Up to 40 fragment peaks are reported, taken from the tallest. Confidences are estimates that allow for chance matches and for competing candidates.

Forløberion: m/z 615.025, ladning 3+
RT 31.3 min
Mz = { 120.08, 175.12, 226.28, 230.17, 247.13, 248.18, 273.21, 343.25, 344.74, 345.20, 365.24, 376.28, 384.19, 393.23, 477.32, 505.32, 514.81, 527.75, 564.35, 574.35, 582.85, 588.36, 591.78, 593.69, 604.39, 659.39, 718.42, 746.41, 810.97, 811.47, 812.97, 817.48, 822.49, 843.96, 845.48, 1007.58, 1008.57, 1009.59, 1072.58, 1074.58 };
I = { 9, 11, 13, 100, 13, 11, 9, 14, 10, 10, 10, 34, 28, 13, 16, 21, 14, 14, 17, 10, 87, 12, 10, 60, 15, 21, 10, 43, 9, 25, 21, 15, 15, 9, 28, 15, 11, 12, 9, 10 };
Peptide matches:
1. [TMT6plex]-K[TMT6plex]EGM[Oxidation]TAFVEK[TMT6plex] (90%)
Explained intensity: 32%
Bond coverage: 4 of 9
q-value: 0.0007
Source protein: Enoyl-CoA hydratase, mitochondrial (ECHS1, P30084)
Neutral mass: 1842.053 Da
Identified fragments: 120.08 [Imm-F] | 230.17 [whole tag] | 376.28 [y1] | 505.32 [y2] | 593.69 [p-CH4SO^3] | 604.39 [y3] | 822.49 [y5] | 1074.58 [b6-H2O]

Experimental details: Biological source: Homo sapiens. Conditions of this sample: strain: SaOS-2; material: osteosarcoma cells; tmt mix: MST4 overexpression and empty vector control, three replicates each. Digestion protease: trypsin. Peptides were fragmented with HCD and the spectra were recorded on Orbitrap Fusion.